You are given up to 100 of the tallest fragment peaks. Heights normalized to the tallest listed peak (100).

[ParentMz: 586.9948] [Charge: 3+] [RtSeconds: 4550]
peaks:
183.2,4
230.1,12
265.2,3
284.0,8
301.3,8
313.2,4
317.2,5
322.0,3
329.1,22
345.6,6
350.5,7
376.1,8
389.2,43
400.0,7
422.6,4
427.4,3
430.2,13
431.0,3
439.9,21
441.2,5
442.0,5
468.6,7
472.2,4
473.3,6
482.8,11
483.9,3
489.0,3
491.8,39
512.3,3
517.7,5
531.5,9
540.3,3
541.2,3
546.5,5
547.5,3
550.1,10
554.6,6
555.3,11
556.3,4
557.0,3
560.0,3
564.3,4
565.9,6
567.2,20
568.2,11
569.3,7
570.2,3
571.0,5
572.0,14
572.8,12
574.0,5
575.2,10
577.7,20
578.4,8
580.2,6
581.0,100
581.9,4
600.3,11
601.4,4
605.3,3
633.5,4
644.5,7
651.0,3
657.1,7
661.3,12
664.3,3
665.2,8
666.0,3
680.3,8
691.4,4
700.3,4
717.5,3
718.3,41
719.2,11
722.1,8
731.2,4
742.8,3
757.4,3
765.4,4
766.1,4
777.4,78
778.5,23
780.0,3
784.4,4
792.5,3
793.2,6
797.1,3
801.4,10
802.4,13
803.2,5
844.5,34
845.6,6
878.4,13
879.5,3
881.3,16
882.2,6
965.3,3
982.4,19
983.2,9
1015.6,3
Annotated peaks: 284.0 [y_5++], 389.2 [y_7++], 430.2 [y_4+], 431.0 [y_4+ isotope], 439.9 [y_8++], 482.8 [b_8-H2O++], 491.8 [b_8++], 567.2 [y_5+], 581.0 [precursor-H2O+++], 661.3 [b_5+], 665.2 [b_11++], 680.3 [y_6+], 700.3 [b_6-H2O+], 718.3 [b_6+], 719.2 [b_6+ isotope], 777.4 [y_7+], 778.5 [y_7+ isotope], 878.4 [y_8+], 879.5 [y_8+ isotope], 881.3 [b_7+], 882.2 [b_7+ isotope], 982.4 [b_8+], 983.2 [b_8+ isotope]
Matches:
- [TMT6plex]-AATTSGYTPLHLAAR [very high, 99%]
Monoisotopic mass: 1757.9627 Da; Mass error: -0.1 ppm; Share of listed intensity explained: 51%; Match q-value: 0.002; Protein match: Ankyrin-3 (Ank3, G5E8K5); Residues: 510-524; Protein's organism: Mus musculus

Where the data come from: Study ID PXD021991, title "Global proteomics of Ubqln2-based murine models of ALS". Species in the dataset: Homo sapiens and Mus musculus. The digestion used trypsin. The technique used to fragment the peptides was CID. Fragment tolerance: 0.5 m/z.